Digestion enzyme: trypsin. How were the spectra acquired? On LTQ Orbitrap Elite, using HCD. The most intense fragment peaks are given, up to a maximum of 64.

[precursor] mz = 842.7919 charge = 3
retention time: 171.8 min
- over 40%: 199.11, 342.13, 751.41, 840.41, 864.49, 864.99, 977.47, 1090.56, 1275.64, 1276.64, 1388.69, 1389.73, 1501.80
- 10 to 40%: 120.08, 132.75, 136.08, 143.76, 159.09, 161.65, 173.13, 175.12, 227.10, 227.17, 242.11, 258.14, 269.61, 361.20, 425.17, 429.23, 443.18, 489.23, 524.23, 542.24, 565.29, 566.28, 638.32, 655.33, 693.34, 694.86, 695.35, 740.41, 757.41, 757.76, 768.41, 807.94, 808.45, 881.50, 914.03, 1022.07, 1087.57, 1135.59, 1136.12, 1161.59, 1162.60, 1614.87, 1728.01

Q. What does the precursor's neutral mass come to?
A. 2525.354 Da, which is the difference m/z − 1.00728 multiplied by 3.

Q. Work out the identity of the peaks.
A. {"120.08": "immonium F", "159.09": "immonium W", "175.12": "y1", "199.11": "internal PE-28", "227.10": "internal PE", "227.17": "internal LL", "258.14": "b3", "342.13": "internal PED", "361.20": "y2", "443.18": "internal PEDT", "489.23": "y7^2+", "565.29": "y4", "638.32": "y10^2+", "655.33": "internal PEDTVL", "693.34": "y5", "694.86": "y11^2+", "751.41": "y12^2+", "807.94": "y13^2+", "840.41": "y6", "864.49": "y14^2+", "864.99": "y14^2+ iso1", "914.03": "y15^2+", "977.47": "y7", "1022.07": "y17^2+", "1090.56": "y8", "1161.59": "y9", "1275.64": "y10", "1276.64": "y10 iso1", "1501.80": "y12", "1614.87": "y13"}

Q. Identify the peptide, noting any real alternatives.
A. {"SGLPEDTVLLLLNAIHFQGFWR": "near certain"}

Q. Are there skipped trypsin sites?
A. Zero.